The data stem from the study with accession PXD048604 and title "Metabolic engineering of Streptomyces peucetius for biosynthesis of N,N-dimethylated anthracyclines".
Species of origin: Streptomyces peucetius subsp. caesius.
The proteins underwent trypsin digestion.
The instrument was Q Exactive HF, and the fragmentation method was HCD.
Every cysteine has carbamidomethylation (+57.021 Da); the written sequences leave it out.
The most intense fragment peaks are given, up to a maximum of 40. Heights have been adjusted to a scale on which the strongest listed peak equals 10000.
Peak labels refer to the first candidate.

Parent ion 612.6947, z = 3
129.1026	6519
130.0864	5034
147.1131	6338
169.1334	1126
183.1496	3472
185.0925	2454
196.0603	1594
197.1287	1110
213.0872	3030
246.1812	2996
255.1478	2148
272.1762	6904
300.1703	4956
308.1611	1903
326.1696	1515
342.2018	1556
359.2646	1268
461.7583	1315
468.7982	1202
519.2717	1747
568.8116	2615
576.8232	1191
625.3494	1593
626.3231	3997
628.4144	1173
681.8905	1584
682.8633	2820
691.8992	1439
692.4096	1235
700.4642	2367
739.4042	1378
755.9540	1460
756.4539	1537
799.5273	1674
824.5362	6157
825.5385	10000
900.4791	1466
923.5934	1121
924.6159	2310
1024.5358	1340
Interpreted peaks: 147.11 -> y1 +K; 246.18 -> y2 +V; 359.26 -> y3 +L; 700.46 -> y6 +DLL; 799.53 -> y7 +V; 468.80 -> y8++ +H; 691.90 -> y12++; 755.95 -> y13++ +K; 213.09 -> b2 +DP; 326.17 -> b3 +L; 900.48 -> b8; 519.27 -> b9++ +H; 568.81 -> b10++ +V; 626.32 -> b11++ +D; 682.86 -> b12++ +L; 739.40 -> b13++ +L; 129.10 -> y1-H2O; 130.09 -> y1-NH3; 308.16 -> b3-H2O; 185.09 -> a2; 342.20 -> DLL internal; 756.45 -> y13++ iso1
Peptide: DPLKGFLEHVDLLLVK [0.99]
Modified residues: none; Formula: C87H142N20O23; Calculated mass: 1835.0557 Da; Explained intensity: 53%; Bond coverage: 11 of 15; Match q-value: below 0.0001; Protein: Large ribosomal subunit protein bL25 (rplY, A0ABY6I6D6); Residues: 79-94; Measured neutral mass: 1835.062 Da